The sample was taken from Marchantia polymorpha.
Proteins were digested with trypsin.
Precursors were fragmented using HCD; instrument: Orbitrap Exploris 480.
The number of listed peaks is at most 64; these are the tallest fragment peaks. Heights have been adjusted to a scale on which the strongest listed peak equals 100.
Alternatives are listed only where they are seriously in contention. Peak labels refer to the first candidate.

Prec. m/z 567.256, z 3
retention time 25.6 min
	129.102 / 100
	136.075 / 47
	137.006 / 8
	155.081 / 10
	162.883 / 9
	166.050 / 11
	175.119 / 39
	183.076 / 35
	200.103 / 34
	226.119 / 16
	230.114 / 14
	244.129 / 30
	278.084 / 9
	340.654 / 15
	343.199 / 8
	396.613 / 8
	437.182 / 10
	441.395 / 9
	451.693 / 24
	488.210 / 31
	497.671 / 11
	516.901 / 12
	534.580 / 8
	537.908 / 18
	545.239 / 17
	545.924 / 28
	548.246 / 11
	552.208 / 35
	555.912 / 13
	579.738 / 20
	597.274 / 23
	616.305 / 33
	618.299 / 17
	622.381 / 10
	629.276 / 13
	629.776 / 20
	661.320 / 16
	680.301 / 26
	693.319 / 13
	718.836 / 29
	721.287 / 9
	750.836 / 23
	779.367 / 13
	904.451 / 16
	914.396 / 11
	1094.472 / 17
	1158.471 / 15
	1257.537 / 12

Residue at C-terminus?
Residue: arginine (R).

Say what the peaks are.
y1 at 175.119; y3 at 437.182; y4 at 552.208; y5 at 680.301; y5^2+ at 340.654; y7 at 914.396; y9 at 1158.471; y9^2+ at 579.738; y10 at 1257.537; y10^2+ at 629.276; y11^2+ at 693.319; y12^2+ at 750.836; b2 at 200.103; y4-CH4SO at 488.210; y5-CH4SO at 616.305; y6-CH4SO at 779.367; y9-CH4SO at 1094.472; y10-CH4SO^2+ at 597.274; y11-CH4SO^2+ at 661.320; y12-CH4SO^2+ at 718.836; b2-NH3 at 183.076; parent-CH4SO^3+ at 545.924; internal DKV at 343.199; immonium Y at 136.075; y10^2+ isotope at 629.776

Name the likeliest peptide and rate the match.
AQDKVDEAYKDM(ox)DR, firm, 99%